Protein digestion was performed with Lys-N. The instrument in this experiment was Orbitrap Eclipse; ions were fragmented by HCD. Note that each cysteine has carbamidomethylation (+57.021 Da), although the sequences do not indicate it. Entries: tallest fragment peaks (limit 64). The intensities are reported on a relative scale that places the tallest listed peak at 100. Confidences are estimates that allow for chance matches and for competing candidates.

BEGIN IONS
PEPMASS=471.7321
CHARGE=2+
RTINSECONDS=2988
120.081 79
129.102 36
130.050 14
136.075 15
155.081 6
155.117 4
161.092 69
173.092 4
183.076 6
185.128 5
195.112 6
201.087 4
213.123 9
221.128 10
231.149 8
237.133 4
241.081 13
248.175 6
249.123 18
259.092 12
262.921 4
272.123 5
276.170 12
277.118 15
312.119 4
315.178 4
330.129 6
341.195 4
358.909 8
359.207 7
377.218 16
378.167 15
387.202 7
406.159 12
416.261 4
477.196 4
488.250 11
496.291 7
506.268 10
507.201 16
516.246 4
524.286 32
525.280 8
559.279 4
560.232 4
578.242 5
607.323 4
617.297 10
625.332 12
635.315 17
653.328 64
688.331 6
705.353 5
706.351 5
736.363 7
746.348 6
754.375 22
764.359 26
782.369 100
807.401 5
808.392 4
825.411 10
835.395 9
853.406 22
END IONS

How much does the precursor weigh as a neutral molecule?
In daltons, 941.450, from (m/z − 1.00728) × 2.

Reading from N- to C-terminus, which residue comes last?
The residue is alanine (A).

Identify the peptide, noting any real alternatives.
1. KFTFEEAA | 0.99

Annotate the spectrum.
[(161.092, "y2"), (276.170, "b2"), (377.218, "b3"), (524.286, "b4"), (653.328, "b5"), (782.369, "b6"), (853.406, "b7"), (272.123, "y3-H2O"), (359.207, "b3-H2O"), (635.315, "b5-H2O"), (764.359, "b6-H2O"), (835.395, "b7-H2O"), (248.175, "a2"), (496.291, "a4"), (625.332, "a5"), (754.375, "a6"), (825.411, "a7"), (173.092, "int(EA-CO)"), (183.076, "int(EA-H2O)"), (201.087, "int(EA)"), (221.128, "int(FT-CO)"), (241.081, "int(EE-H2O)"), (249.123, "int(FT)"), (259.092, "int(EE)"), (277.118, "int(FE)"), (312.119, "int(EEA-H2O)"), (330.129, "int(EEA)"), (378.167, "int(TFE)"), (406.159, "int(FEE)"), (477.196, "int(FEEA)"), (120.081, "Imm-F")]

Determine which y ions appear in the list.
y2.